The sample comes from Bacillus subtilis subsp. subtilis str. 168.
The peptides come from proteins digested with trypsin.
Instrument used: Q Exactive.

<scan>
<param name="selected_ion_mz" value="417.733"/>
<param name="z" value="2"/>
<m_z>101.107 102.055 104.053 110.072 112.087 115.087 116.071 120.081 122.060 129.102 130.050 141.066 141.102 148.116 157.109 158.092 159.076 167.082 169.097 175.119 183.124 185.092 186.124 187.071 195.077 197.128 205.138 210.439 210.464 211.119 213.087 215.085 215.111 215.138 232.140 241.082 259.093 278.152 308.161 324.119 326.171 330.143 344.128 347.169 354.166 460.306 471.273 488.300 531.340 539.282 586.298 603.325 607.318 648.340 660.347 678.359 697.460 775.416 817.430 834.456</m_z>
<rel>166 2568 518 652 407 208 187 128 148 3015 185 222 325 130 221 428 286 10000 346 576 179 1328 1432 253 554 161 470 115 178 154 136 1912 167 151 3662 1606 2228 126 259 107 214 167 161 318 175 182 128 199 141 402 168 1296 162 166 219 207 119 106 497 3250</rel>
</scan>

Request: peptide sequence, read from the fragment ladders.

Charge 2+ and m/z 417.733 put the neutral mass of the precursor at 833.451 Da.

The y-ion series, read from the C-terminus, with a start of 19.018 (water plus a proton):
y1 175.119: +156.101 = R
y2 232.140: +57.021 = G
y3 347.169: +115.029 = possibly D
y5 607.318: +260.149 = a gap that could be F + L/I
y6 678.359: +71.041 = A
Taking the last y ion from MH+ leaves 156.10 = R

b series, N-terminal residue first, counted from a proton (1.007):
b 488.300: +487.293 = a gap of unknown composition
b 603.325: +115.025 = possibly D
b 660.347: +57.022 = G
The gap from the last b ion to the whole peptide (MH+, less water) is 156.10, which corresponds to R

Partial sequence: RA[gap 260.149][gap 115.025]GR.

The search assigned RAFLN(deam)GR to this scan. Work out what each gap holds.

260.149 = FL (calculated 260.152)
115.025 = N(deam) (calculated 115.027)
Peptide mass: 833.451 Da (calculated).

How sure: 0.99
Marked peaks: 112.087 [R-NH3 immonium], 120.081 [F immonium], 157.109 [y_1-H2O], 158.092 [y_1-NH3], 175.119 [y_1], 211.119 [b_2-NH3], 215.111 [y_2-NH3], 232.140 [y_2], 330.143 [y_3-NH3], 347.169 [y_3], 460.306 [a_4], 471.273 [b_4-NH3], 488.300 [b_4], 586.298 [b_5-NH3], 603.325 [b_5], 607.318 [y_5], 660.347 [b_6], 678.359 [y_6], 834.456 [prec]